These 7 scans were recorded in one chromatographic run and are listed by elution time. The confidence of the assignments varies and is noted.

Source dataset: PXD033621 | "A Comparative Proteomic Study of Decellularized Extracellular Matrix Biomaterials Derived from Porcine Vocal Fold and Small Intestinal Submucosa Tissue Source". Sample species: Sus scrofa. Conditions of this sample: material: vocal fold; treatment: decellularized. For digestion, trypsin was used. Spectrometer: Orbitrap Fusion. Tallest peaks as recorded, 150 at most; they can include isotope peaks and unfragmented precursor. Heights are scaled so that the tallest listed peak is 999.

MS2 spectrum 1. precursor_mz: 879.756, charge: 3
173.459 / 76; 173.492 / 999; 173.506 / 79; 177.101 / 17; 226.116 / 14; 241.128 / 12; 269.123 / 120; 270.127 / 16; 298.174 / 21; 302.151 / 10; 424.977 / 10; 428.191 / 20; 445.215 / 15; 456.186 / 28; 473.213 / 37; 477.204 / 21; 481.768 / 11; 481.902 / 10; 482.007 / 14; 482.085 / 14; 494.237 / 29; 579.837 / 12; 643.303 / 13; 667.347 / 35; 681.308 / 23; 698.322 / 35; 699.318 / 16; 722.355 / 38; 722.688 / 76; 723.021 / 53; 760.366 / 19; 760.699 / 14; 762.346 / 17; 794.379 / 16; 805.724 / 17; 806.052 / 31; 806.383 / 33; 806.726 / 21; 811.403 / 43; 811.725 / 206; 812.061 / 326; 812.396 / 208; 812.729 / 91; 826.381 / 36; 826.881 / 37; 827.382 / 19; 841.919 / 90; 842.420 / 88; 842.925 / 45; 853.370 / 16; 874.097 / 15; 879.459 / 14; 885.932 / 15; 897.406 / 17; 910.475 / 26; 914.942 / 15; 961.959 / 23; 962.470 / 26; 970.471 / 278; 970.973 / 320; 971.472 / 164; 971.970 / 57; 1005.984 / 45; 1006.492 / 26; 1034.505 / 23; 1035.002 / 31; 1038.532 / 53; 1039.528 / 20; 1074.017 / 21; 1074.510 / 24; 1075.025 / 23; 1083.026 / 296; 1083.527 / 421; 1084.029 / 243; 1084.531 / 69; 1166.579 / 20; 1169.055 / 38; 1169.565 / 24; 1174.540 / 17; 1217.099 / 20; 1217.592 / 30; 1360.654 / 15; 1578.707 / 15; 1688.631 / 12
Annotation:
| m/z | ion |
|---|---|
| 667.347 | y7 |
| 811.403 | y9 |
| 910.475 | y10 |
| 1038.532 | y12 |
| 1166.579 | y13 |
| 1360.654 | y15 |
| 841.919 | y19 2+ |
| 970.471 | y22 2+ |
| 1005.984 | y23 2+ |
| 1034.505 | y24 2+ |
| 1083.026 | y25 2+ |
| 1217.099 | y28 2+ |
| 811.725 | y28 3+ |
| 302.151 | b3 |
| 473.213 | b5 |
| 698.322 | b8 |
| 794.379 | y9-NH3 |
| 961.959 | y22-NH3 2+ |
| 1074.017 | y25-H2O 2+ |
| 456.186 | b5-NH3 |
| 681.308 | b8-NH3 |
| 1174.540 | b28-H2O 2+ |
| 177.101 | a2 |
| 445.215 | a5 |
| 226.116 | internal PGA |
| 269.123 | internal PGN |
| 494.237 | internal PGNPGA |
| 270.127 | internal PGN isotope |
| 812.061 | y28 3+ isotope |
| 812.396 | y28 3+ 2nd isotope |
| 812.729 | y28 3+ 3rd isotope |
| 842.420 | y19 2+ isotope |
| 842.925 | y19 2+ 2nd isotope |
| 970.973 | y22 2+ isotope |
| 971.472 | y22 2+ 2nd isotope |
| 971.970 | y22 2+ 3rd isotope |
| 1006.492 | y23 2+ isotope |
| 1035.002 | y24 2+ isotope |
| 1039.528 | y12 isotope |
| 1074.510 | y25-H2O 2+ isotope |
| 1083.527 | y25 2+ isotope |
| 1084.029 | y25 2+ 2nd isotope |
| 1084.531 | y25 2+ 3rd isotope |
| 1217.592 | y28 2+ isotope |
Call: GFPGNPGAP[+15.9949]GSPGPAGHQGAVGSP[+15.9949]GPAGPR 0.35

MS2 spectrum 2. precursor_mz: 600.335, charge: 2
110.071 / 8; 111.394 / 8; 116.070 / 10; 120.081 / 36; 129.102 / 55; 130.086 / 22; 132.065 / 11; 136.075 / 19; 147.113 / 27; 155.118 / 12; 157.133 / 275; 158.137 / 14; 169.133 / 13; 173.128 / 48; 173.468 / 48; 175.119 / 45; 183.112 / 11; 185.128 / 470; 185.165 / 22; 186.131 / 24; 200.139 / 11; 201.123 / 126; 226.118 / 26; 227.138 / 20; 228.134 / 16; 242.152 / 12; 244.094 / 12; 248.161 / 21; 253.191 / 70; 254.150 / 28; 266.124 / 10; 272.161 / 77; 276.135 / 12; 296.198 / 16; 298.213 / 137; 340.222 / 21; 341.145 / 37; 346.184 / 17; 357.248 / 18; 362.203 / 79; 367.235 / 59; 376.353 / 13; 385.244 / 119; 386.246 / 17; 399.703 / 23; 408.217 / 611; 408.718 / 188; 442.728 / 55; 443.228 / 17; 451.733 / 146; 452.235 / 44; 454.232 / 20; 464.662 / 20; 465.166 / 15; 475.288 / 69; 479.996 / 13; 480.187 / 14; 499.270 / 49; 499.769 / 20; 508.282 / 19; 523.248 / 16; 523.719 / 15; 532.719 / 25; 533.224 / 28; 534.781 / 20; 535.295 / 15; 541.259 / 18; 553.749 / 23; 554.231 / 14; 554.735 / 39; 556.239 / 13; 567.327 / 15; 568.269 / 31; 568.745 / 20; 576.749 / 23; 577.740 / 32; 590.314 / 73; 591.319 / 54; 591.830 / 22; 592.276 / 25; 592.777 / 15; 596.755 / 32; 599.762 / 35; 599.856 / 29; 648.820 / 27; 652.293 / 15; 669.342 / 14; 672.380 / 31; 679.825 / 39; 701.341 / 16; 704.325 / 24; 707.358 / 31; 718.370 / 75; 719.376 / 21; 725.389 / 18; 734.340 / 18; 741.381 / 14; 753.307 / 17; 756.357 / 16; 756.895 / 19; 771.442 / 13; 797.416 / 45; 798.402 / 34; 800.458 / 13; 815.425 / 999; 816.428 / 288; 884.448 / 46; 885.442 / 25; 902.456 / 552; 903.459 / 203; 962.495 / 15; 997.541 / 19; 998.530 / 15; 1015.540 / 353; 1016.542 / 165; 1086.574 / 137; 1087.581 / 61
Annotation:
| m/z | ion |
|---|---|
| 147.113 | y1 |
| 248.161 | y2 |
| 362.203 | y3 |
| 475.288 | y4 |
| 590.314 | y5 |
| 718.370 | y6 |
| 815.425 | y7 |
| 408.217 | y7 2+ |
| 902.456 | y8 |
| 451.733 | y8 2+ |
| 1015.540 | y9 |
| 1086.574 | y10 |
| 185.128 | b2 |
| 298.213 | b3 |
| 385.244 | b4 |
| 725.389 | b7 |
| 129.102 | y1-H2O |
| 130.086 | y1-NH3 |
| 701.341 | y6-NH3 |
| 797.416 | y7-H2O |
| 798.402 | y7-NH3 |
| 399.703 | y7-NH3 2+ |
| 884.448 | y8-H2O |
| 442.728 | y8-H2O 2+ |
| 997.541 | y9-H2O |
| 499.270 | y9-H2O 2+ |
| 534.781 | y10-H2O 2+ |
| 367.235 | b4-H2O |
| 157.133 | a2 |
| 357.248 | a4 |
| 173.128 | internal LS-CO |
| 183.112 | internal LS-H2O |
| 200.139 | internal IN-CO |
| 201.123 | internal LS |
| 226.118 | internal PQ |
| 228.134 | internal IN |
| 244.094 | internal QD |
| 254.150 | internal ALS-H2O |
| 272.161 | internal ALS |
| 341.145 | internal PQD |
| 454.232 | internal PQDI |
| 568.269 | internal PQDIN |
| 158.137 | a2 isotope |
| 186.131 | b2 isotope |
| 386.246 | b4 isotope |
| 408.718 | y7 2+ isotope |
| 443.228 | y8-H2O 2+ isotope |
| 452.235 | y8 2+ isotope |
| 499.769 | y9-H2O 2+ isotope |
| 591.319 | y5 isotope |
| 719.376 | y6 isotope |
| 816.428 | y7 isotope |
| 903.459 | y8 isotope |
| 1016.542 | y9 isotope |
| 1087.581 | y10 isotope |
Call: IALSPQDINTK 0.99
Elemental formula: C52H90N14O18
Share of listed intensity explained: 83%
Stretches of unproven order: none

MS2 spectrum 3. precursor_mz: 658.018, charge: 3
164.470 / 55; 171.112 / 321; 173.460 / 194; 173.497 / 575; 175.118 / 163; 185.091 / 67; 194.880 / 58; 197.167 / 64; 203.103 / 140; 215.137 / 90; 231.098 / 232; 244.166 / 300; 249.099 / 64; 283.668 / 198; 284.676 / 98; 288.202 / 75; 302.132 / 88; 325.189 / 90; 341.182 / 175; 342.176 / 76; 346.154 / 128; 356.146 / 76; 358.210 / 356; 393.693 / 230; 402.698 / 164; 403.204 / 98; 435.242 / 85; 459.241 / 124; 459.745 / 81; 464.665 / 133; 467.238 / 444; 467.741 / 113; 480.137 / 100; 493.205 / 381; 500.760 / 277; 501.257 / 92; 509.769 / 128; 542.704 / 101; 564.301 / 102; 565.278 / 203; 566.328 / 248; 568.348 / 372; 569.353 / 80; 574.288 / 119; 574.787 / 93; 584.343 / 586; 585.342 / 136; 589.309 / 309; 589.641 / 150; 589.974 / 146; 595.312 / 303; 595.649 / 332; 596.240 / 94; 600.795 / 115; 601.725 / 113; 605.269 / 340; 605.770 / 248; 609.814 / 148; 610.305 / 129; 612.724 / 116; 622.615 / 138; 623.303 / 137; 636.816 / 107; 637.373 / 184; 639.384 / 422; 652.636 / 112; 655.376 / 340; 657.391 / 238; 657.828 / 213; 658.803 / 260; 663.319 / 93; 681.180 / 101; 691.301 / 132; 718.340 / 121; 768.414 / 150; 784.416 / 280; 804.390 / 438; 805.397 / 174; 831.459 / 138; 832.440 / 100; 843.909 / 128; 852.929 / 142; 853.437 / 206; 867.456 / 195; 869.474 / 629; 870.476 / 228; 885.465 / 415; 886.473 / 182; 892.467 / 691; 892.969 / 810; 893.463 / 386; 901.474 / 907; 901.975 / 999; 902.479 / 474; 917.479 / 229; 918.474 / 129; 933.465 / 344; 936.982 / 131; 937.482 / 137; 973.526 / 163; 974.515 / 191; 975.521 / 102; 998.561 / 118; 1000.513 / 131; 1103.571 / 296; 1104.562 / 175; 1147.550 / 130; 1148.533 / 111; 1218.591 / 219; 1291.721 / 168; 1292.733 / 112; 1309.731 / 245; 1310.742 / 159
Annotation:
| m/z | ion |
|---|---|
| 244.166 | y2 |
| 358.210 | y3 |
| 568.348 | y5 |
| 284.676 | y5 2+ |
| 639.384 | y6 |
| 768.414 | y7 |
| 869.474 | y8 |
| 435.242 | y8 2+ |
| 1309.731 | y12 |
| 655.376 | y12 2+ |
| 852.929 | y15 2+ |
| 901.474 | y16 2+ |
| 936.982 | y17 2+ |
| 171.112 | b2 |
| 663.319 | b6 |
| 1103.571 | b10 |
| 341.182 | y3-NH3 |
| 1291.721 | y12-H2O |
| 892.467 | y16-H2O 2+ |
| 302.132 | internal TEA |
| 325.189 | internal PLN |
| 356.146 | internal PEE |
| 493.205 | internal PEEH |
| 569.353 | y5 isotope |
| 853.437 | y15 2+ isotope |
| 870.476 | y8 isotope |
| 892.969 | y16-H2O 2+ isotope |
| 893.463 | y16-H2O 2+ 2nd isotope |
| 901.975 | y16 2+ isotope |
| 902.479 | y16 2+ 2nd isotope |
| 937.482 | y17 2+ isotope |
| 1292.733 | y12-H2O isotope |
| 1310.742 | y12 isotope |
Call: VAPEEHP[+15.9949]TLLTEAPLNPK 0.35 / VAPEEHPTLLTEAP[+15.9949]LNPK 0.20
Too few site-determining ions to place the modification firmly.

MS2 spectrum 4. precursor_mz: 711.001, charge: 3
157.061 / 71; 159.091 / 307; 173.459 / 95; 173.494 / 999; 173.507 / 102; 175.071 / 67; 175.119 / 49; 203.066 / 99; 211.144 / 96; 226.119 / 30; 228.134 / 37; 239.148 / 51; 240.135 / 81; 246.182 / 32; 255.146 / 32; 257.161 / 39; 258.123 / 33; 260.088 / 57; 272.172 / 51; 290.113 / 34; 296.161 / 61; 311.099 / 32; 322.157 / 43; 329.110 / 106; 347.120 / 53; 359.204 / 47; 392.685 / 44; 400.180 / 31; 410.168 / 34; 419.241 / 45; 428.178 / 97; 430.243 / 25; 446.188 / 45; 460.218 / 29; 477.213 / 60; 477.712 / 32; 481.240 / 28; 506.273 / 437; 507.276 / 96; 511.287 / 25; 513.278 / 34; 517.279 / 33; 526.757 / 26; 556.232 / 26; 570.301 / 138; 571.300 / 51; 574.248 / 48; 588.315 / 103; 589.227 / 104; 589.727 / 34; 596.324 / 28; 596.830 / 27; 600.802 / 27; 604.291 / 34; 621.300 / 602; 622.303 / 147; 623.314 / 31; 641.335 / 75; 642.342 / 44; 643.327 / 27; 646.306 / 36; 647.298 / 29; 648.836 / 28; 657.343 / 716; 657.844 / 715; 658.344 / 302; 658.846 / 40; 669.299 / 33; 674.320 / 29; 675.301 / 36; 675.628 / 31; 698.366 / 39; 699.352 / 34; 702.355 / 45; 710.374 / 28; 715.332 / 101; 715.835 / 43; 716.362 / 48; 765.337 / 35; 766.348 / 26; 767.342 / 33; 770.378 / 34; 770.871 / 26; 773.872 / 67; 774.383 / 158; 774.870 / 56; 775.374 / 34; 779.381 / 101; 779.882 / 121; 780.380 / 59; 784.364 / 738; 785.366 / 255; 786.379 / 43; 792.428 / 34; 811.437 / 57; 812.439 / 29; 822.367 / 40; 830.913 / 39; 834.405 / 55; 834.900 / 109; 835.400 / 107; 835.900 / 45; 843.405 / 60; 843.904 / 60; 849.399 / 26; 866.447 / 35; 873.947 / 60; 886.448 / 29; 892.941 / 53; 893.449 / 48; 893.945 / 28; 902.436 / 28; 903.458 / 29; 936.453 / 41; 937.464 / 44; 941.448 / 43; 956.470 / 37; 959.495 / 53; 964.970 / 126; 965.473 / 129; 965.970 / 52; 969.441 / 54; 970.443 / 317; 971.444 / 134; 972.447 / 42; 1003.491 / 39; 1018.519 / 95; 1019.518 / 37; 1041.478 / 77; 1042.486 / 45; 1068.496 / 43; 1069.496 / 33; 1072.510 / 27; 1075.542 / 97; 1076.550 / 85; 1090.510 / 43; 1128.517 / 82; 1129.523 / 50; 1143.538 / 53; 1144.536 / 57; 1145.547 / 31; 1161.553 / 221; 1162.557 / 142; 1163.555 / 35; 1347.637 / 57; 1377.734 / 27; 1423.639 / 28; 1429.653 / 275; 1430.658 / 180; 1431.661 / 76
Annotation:
| m/z | ion |
|---|---|
| 175.119 | y1 |
| 272.172 | y2 |
| 419.241 | y3 |
| 506.273 | y4 |
| 621.300 | y5 |
| 784.364 | y6 |
| 392.685 | y6 2+ |
| 970.443 | y7 |
| 1041.478 | y8 |
| 1128.517 | y9 |
| 1429.653 | y12 |
| 715.332 | y12 2+ |
| 779.381 | y13 2+ |
| 843.405 | y14 2+ |
| 892.941 | y15 2+ |
| 936.453 | y16 2+ |
| 964.970 | y17 2+ |
| 203.066 | b2 |
| 260.088 | b3 |
| 347.120 | b4 |
| 446.188 | b5 |
| 574.248 | b6 |
| 1003.491 | b10 |
| 1090.510 | b11 |
| 1161.553 | b12 |
| 1347.637 | b13 |
| 674.320 | b13 2+ |
| 255.146 | y2-NH3 |
| 767.342 | y6-NH3 |
| 477.213 | y7-NH3 2+ |
| 770.378 | y13-H2O 2+ |
| 834.405 | y14-H2O 2+ |
| 834.900 | y14-NH3 2+ |
| 329.110 | b4-H2O |
| 428.178 | b5-H2O |
| 556.232 | b6-H2O |
| 1072.510 | b11-H2O |
| 1143.538 | b12-H2O |
| 1144.536 | b12-NH3 |
| 175.071 | a2 |
| 228.134 | internal VQ |
| 257.161 | internal QK |
| 258.123 | internal AW |
| 430.243 | internal KPGF |
| 460.218 | internal PGFSA |
| 159.091 | imm(W) |
| 477.712 | y7-NH3 2+ isotope |
| 507.276 | y4 isotope |
| 622.303 | y5 isotope |
| 715.835 | y12 2+ isotope |
| 779.882 | y13 2+ isotope |
| 780.380 | y13 2+ 2nd isotope |
| 785.366 | y6 isotope |
| 835.400 | y14-NH3 2+ isotope |
| 835.900 | y14-NH3 2+ 2nd isotope |
| 843.904 | y14 2+ isotope |
| 893.449 | y15 2+ isotope |
| 893.945 | y15 2+ 2nd isotope |
| 965.473 | y17 2+ isotope |
| 965.970 | y17 2+ 2nd isotope |
| 971.444 | y7 isotope |
| 972.447 | y7 2nd isotope |
| 1042.486 | y8 isotope |
| 1129.523 | y9 isotope |
| 1145.547 | b12-NH3 isotope |
| 1162.557 | b12 isotope |
| 1163.555 | b12 2nd isotope |
| 1430.658 | y12 isotope |
| 1431.661 | y12 2nd isotope |
Call: SDGSVQKPGFSAWYN[+0.9840]SFPR 0.99
Elemental formula: C97H135N25O30
Share of listed intensity explained: 53%
Stretches of unproven order: S1-D2, P8-F10

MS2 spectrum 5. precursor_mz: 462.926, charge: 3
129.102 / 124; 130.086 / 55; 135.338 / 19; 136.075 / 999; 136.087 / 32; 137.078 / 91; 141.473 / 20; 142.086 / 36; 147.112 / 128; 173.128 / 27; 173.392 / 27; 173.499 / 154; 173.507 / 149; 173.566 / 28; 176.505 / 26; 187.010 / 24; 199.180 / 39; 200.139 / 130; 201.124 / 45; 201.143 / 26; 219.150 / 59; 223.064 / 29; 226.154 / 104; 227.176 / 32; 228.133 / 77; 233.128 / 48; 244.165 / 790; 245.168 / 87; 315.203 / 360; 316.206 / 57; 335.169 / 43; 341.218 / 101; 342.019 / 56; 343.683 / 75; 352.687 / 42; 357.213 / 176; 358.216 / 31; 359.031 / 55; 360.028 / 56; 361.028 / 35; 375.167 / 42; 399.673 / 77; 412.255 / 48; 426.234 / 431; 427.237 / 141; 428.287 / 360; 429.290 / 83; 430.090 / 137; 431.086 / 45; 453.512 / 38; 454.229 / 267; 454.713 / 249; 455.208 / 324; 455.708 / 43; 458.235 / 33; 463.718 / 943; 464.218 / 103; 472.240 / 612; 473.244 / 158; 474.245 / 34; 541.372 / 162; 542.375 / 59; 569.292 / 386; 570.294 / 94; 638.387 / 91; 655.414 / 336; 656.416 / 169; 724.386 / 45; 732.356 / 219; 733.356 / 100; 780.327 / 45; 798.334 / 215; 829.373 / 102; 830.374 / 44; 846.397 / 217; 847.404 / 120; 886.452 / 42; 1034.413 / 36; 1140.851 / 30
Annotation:
| m/z | ion |
|---|---|
| 147.112 | y1 |
| 244.165 | y2 |
| 315.203 | y3 |
| 428.287 | y4 |
| 541.372 | y5 |
| 655.414 | y6 |
| 357.213 | b3 |
| 472.240 | b4 |
| 569.292 | b5 |
| 732.356 | b6 |
| 846.397 | b7 |
| 129.102 | y1-H2O |
| 130.086 | y1-NH3 |
| 226.154 | y2-H2O |
| 638.387 | y6-NH3 |
| 454.229 | b4-H2O |
| 829.373 | b7-NH3 |
| 199.180 | internal IL-CO |
| 200.139 | internal NI-CO |
| 227.176 | internal IL |
| 228.133 | internal NI |
| 341.218 | internal NIL |
| 375.167 | internal PYN |
| 412.255 | internal NILA |
| 136.075 | imm(Y) |
| 137.078 | imm(Y) isotope |
| 201.143 | internal NI-CO isotope |
| 245.168 | y2 isotope |
| 316.206 | y3 isotope |
| 358.216 | b3 isotope |
| 429.290 | y4 isotope |
| 473.244 | b4 isotope |
| 474.245 | b4 2nd isotope |
| 542.375 | y5 isotope |
| 570.294 | b5 isotope |
| 656.416 | y6 isotope |
| 733.356 | b6 isotope |
| 830.374 | b7-NH3 isotope |
| 847.404 | b7 isotope |
Call: K[+58.0055]GLDPYNILAPK 0.65

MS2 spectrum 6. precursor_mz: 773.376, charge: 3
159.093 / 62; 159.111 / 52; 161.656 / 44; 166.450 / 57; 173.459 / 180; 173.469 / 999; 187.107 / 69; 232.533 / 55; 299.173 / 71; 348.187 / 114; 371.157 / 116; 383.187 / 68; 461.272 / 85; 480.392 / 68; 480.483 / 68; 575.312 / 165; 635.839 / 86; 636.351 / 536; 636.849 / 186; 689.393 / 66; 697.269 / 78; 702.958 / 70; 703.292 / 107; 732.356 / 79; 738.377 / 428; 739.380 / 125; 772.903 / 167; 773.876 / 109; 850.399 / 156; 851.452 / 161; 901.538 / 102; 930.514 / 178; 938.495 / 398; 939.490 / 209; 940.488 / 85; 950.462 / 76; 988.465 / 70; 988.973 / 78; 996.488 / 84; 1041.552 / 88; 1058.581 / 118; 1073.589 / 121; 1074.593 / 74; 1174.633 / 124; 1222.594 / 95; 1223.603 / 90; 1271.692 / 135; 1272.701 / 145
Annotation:
| m/z | ion |
|---|---|
| 348.187 | y4 |
| 461.272 | y5 |
| 575.312 | y6 |
| 738.377 | y7 |
| 851.452 | y8 |
| 938.495 | y9 |
| 187.107 | b2 |
| 159.111 | a2 |
| 739.380 | y7 isotope |
| 939.490 | y9 isotope |
| 940.488 | y9 2nd isotope |
Call: VSLGGAC[+58.0055]GVGGYGSRSLYNLGGSK with an M+1 precursor 0.90
Elemental formula: C98H157N29O34S
Share of listed intensity explained: 27%
Stretches of unproven order: V1-S2, L3-R15, G21-K24

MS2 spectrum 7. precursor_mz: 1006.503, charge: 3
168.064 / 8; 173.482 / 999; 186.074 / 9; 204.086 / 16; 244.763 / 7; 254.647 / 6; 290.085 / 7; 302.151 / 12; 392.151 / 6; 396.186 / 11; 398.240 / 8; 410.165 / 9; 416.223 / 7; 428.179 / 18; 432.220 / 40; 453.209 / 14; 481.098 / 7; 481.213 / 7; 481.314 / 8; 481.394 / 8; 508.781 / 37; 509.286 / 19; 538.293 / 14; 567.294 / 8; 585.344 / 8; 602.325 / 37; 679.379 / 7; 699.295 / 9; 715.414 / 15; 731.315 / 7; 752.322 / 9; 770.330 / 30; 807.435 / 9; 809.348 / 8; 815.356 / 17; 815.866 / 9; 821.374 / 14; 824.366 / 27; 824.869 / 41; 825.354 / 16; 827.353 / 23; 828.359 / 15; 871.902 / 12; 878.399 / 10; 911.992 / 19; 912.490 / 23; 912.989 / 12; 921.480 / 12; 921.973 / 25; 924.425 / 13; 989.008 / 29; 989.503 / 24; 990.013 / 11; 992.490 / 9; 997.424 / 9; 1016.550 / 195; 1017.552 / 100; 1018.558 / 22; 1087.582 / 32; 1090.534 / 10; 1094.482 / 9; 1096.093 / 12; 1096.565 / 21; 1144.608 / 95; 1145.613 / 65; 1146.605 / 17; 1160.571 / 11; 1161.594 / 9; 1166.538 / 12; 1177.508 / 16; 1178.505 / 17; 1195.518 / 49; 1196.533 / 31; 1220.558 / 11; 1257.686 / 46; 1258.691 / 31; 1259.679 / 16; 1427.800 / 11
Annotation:
| m/z | ion |
|---|---|
| 432.220 | y4 |
| 602.325 | y6 |
| 715.414 | y7 |
| 1016.550 | y10 |
| 508.781 | y10 2+ |
| 1087.582 | y11 |
| 1144.608 | y12 |
| 1257.686 | y13 |
| 1427.800 | y15 |
| 911.992 | y19 2+ |
| 428.179 | b5 |
| 699.295 | b8 |
| 770.330 | b9 |
| 827.353 | b10 |
| 1094.482 | b13 |
| 1195.518 | b14 |
| 410.165 | b5-H2O |
| 752.322 | b9-H2O |
| 809.348 | b10-H2O |
| 1177.508 | b14-H2O |
| 302.151 | internal PGF |
| 396.186 | internal P[+15.9949]GPQ |
| 453.209 | internal P[+15.9949]GPQG |
| 509.286 | y10 2+ isotope |
| 828.359 | b10 isotope |
| 912.490 | y19 2+ isotope |
| 912.989 | y19 2+ 2nd isotope |
| 1017.552 | y10 isotope |
| 1018.558 | y10 2nd isotope |
| 1145.613 | y12 isotope |
| 1178.505 | b14-H2O isotope |
| 1258.691 | y13 isotope |
Call: GPSGEP[+15.9949]GTAGPP[+15.9949]GTP[+15.9949]GPQGILGAPGFLGLP[+15.9949]GSR 0.35